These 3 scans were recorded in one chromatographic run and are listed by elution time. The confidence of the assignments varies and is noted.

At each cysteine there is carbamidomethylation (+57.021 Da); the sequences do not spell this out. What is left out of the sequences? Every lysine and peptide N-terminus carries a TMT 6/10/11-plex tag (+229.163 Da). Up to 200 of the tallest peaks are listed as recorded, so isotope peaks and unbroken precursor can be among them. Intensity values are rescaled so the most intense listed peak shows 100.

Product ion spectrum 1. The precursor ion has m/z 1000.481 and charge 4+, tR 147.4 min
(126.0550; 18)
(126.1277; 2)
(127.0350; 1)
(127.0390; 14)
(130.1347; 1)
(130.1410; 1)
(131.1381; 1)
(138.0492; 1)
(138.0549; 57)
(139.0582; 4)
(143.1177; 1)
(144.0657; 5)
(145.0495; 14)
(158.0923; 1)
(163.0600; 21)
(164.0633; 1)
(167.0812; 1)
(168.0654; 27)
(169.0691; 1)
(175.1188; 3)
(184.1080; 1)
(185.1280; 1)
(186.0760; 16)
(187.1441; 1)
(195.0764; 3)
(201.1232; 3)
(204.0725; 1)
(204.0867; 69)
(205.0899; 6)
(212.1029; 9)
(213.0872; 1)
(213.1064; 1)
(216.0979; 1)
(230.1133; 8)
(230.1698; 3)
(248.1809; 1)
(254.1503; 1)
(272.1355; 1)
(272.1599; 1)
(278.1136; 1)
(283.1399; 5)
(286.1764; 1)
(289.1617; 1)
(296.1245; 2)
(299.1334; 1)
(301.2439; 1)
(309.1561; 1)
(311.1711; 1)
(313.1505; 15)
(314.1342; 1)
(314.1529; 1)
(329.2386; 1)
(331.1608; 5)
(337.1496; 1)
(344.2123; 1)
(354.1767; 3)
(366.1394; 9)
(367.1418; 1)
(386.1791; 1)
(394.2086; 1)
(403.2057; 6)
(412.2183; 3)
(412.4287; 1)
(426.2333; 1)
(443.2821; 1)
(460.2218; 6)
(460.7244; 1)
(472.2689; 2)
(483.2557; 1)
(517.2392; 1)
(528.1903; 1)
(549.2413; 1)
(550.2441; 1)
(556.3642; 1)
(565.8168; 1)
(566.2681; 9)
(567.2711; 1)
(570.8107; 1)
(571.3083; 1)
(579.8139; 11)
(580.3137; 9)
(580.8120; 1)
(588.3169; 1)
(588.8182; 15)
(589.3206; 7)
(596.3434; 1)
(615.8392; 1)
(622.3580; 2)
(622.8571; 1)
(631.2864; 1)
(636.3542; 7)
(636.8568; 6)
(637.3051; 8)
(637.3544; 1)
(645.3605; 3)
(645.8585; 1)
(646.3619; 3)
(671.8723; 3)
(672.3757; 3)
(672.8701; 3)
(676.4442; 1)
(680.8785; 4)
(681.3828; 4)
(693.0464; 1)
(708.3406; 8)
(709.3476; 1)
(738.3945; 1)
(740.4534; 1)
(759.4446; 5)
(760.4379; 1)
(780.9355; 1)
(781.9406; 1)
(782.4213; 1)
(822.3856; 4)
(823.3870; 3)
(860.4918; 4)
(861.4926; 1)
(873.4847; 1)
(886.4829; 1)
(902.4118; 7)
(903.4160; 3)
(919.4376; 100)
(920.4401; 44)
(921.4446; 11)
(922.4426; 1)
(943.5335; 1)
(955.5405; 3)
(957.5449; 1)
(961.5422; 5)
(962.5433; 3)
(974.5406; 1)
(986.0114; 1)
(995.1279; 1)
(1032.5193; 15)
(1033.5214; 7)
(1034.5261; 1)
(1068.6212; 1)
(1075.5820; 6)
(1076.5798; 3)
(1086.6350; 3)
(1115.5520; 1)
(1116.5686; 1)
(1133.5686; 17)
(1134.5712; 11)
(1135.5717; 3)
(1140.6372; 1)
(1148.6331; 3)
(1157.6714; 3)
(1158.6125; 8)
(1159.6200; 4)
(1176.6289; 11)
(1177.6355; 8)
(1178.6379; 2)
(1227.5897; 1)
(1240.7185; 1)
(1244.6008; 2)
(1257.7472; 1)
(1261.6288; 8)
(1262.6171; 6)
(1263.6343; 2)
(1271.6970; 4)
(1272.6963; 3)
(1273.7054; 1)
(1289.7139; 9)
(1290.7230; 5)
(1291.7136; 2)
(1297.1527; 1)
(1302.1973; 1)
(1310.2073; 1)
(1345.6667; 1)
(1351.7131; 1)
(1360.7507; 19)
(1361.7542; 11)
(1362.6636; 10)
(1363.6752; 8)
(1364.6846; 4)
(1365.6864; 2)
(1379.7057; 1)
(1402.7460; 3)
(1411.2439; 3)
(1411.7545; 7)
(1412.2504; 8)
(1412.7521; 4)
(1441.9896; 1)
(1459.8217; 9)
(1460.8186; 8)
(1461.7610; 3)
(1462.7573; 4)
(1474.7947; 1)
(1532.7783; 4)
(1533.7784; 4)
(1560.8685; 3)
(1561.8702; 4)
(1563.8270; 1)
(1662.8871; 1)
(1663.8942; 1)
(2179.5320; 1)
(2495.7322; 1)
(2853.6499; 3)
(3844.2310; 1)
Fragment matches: no ion series assigned
First choice: unassigned

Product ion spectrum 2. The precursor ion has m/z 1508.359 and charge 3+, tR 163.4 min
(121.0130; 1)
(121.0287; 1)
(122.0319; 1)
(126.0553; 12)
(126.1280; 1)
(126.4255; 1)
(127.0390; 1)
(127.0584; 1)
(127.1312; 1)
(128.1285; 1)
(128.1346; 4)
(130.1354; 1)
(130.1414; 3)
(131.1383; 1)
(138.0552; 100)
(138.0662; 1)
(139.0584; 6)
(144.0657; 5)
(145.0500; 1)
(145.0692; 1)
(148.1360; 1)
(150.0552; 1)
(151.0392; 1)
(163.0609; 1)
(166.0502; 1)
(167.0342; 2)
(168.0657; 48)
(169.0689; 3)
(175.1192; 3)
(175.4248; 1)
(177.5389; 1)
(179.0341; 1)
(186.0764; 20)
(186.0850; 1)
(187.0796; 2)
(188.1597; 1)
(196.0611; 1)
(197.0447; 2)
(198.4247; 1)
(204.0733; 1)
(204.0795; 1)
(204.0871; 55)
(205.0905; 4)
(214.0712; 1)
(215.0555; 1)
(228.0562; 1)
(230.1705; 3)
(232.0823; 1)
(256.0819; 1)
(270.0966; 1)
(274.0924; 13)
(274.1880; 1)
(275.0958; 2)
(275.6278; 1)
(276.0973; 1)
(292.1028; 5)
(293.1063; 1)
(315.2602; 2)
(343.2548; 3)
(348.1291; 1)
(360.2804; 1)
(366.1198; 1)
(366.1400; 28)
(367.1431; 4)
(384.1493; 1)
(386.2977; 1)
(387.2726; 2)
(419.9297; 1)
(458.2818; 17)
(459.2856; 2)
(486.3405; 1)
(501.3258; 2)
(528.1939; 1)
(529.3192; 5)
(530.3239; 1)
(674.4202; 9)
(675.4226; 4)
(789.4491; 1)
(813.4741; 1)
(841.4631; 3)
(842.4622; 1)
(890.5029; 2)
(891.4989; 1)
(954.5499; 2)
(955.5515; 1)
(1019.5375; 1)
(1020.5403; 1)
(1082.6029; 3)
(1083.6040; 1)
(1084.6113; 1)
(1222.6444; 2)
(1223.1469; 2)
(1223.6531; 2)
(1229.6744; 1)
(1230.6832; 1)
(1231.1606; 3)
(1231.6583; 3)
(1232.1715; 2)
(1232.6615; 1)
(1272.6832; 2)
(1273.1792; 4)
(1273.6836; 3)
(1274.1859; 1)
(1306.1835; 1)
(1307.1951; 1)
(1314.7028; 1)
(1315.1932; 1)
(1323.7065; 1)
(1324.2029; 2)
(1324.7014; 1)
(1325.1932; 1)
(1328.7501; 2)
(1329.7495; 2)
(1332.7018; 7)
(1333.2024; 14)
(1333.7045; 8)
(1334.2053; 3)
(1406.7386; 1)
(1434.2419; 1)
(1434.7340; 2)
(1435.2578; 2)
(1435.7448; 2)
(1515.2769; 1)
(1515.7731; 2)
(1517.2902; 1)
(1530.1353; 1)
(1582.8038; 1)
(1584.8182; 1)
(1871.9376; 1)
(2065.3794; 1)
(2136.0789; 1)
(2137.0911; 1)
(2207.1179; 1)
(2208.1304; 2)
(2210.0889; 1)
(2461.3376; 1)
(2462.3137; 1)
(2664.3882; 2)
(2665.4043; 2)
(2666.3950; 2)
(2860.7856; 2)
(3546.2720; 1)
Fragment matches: 138.0552 oxonium HexNAc fragment, 204.0871 oxonium HexNAc, 168.0657 oxonium HexNAc-2H2O, 366.1400 oxonium HexHexNAc, 186.0764 oxonium HexNAc-H2O, 458.2818 b2, 1333.2024 Y1(2+) M+1, 674.4202 y6, 1333.7045 Y1(2+) M+2, 1332.7018 Y1(2+), 139.0584 oxonium HexNAc fragment M+1, 144.0657 oxonium HexNAc fragment, 529.3192 b3, 205.0905 oxonium HexNAc M+1, 367.1431 oxonium HexHexNAc M+1, 675.4226 y6 M+1, 128.1346 reporter, 1231.6583 Y0(2+) M+1, 1334.2053 Y1(2+) M+3, 169.0689 oxonium HexNAc-2H2O M+1, 343.2548 b1, 230.1705 intact tag, 1231.1606 Y0(2+), 175.1192 y1, 1082.6029 b8, 130.1414 reporter, 841.4631 b6, 2665.4043 Y1 M+1, 459.2856 b2 M+1, 1434.7340 Y2(2+) M+1, 890.5029 y8, 954.5499 b7, 2664.3882 Y1, 2666.3950 Y1 M+2, 1329.7495 b10 M+1, 1328.7501 b10, 387.2726 y3, 315.2602 a1, 187.0796 oxonium HexNAc-H2O M+1, 501.3258 a3, 528.1939 oxonium Hex2HexNAc, 1229.6744 b9, 842.4622 b6 M+1, 1434.2419 Y2(2+), 1230.6832 b9 M+1, 955.5515 b7 M+1, 530.3239 b3 M+1, 891.4989 y8 M+1, 1083.6040 b8 M+1, 1084.6113 b8 M+2, 131.1383 reporter, 128.1285 reporter, 145.0692 oxonium HexNAc fragment M+1, 126.1280 reporter, 130.1354 reporter, 127.1312 reporter
First choice: LDAPTNLQFVNETDSTVLVR with an N-glycan of about 2061 Da, composition not settled, taking the precursor as the M+1 isotope peak
Confidence: 90%

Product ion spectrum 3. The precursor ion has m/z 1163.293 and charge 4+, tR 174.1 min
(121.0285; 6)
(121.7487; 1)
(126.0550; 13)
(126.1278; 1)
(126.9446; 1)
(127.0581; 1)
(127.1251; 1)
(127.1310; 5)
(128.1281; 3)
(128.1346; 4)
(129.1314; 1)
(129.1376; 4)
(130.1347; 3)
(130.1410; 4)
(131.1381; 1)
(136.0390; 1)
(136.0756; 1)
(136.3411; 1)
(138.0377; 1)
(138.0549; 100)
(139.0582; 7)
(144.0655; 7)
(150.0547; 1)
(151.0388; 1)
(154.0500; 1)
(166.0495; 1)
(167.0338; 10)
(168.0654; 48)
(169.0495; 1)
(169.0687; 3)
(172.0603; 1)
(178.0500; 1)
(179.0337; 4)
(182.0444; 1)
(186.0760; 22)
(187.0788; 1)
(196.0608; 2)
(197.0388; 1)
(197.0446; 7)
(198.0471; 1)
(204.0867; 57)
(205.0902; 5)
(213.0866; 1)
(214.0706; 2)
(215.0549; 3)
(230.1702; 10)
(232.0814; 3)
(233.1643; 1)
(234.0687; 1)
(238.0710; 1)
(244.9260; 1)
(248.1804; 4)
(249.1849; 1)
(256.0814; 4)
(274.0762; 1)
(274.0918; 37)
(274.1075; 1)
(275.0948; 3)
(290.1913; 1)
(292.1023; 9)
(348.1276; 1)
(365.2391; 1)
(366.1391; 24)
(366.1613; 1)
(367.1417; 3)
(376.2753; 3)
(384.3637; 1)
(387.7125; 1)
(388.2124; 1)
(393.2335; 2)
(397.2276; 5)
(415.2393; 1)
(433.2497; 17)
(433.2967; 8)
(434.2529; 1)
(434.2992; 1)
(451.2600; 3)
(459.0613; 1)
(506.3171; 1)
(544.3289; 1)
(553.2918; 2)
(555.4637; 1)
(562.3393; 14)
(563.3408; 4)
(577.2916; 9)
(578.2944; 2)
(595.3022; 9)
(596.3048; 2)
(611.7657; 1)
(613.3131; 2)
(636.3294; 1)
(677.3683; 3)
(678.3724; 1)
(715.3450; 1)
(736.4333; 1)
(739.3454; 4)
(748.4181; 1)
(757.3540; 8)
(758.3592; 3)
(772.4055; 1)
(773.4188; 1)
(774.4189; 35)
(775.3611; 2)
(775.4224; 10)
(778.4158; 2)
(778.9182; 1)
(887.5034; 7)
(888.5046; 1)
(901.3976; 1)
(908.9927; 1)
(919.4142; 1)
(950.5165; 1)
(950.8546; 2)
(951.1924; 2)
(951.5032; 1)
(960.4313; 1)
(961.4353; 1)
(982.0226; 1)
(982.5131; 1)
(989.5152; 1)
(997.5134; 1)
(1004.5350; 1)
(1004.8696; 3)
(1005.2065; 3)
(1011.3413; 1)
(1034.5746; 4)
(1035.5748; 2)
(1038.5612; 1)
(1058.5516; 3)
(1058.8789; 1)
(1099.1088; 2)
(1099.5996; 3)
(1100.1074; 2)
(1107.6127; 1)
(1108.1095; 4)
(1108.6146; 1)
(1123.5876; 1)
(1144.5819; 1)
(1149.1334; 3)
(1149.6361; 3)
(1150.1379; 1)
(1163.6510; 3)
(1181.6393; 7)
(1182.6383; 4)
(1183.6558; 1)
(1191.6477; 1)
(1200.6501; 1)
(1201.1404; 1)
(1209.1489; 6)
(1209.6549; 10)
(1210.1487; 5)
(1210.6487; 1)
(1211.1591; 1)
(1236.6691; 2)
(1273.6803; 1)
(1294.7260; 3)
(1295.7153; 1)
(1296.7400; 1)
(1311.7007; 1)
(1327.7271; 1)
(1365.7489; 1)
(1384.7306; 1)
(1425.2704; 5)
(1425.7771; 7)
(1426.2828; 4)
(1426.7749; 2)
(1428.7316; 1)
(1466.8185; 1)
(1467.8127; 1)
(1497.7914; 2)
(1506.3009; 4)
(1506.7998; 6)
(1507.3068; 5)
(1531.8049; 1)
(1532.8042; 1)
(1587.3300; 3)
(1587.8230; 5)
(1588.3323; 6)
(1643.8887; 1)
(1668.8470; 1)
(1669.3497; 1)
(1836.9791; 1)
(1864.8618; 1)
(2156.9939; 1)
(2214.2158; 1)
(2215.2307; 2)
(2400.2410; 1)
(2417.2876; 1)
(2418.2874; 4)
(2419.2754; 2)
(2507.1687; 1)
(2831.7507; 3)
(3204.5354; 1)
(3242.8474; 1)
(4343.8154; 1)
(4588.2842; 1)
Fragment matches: 138.0549 oxonium HexNAc fragment, 204.0867 oxonium HexNAc, 168.0654 oxonium HexNAc-2H2O, 274.0918 oxonium NeuAc-H2O, 774.4189 y5, 366.1391 oxonium HexHexNAc, 186.0760 oxonium HexNAc-H2O, 562.3393 y3, 1209.6549 Y1(2+) M+1, 230.1702 intact tag, 775.4224 y5 M+1, 292.1023 oxonium NeuAc, 433.2967 y2, 139.0582 oxonium HexNAc fragment M+1, 144.0655 oxonium HexNAc fragment, 887.5034 y6, 1181.6393 y8, 1209.1489 Y1(2+), 1210.1487 Y1(2+) M+2, 205.0902 oxonium HexNAc M+1, 127.1310 reporter, 1034.5746 y7, 128.1346 reporter, 1182.6383 y8 M+1, 129.1376 reporter, 563.3408 y3 M+1, 130.1410 reporter, 677.3683 y4, 376.2753 y1, 128.1281 reporter, 130.1347 reporter, 275.0948 oxonium NeuAc-H2O M+1, 367.1417 oxonium HexHexNAc M+1, 169.0687 oxonium HexNAc-2H2O M+1, 1294.7260 y9, 2215.2307 Y0 M+1, 1035.5748 y7 M+1, 393.2335 b1, 1365.7489 y10, 126.1278 reporter, 1466.8185 y11, 365.2391 a1, 544.3289 y3-18, 1327.7271 b10, 2214.2158 Y0, 387.7125 y5(2+), 131.1381 reporter, 1467.8127 y11 M+1, 2417.2876 Y1, 1210.6487 Y1(2+) M+3, 129.1314 reporter, 888.5046 y6 M+1, 678.3724 y4 M+1, 213.0866 int. PD, 127.1251 reporter, 434.2992 y2 M+1, 187.0788 oxonium HexNAc-H2O M+1, 388.2124 y5(2+) M+1
First choice: YLGNATAIFFLPDEGK with an N-glycan of about 2434 Da, composition not settled, taking the precursor as the M+2 isotope peak
Confidence: 90%

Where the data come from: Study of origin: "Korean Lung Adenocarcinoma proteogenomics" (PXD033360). Source organism: Homo sapiens. Sample conditions: material: lung tissue; clinical group: never-smoker lung adenocarcinoma without EGFR or ALK alteration; extract: tryptic peptides, high-pH reversed-phase fraction, global proteome; fraction: 4. The digesting enzyme was trypsin. MS instrument: Q Exactive | fragmentation: HCD.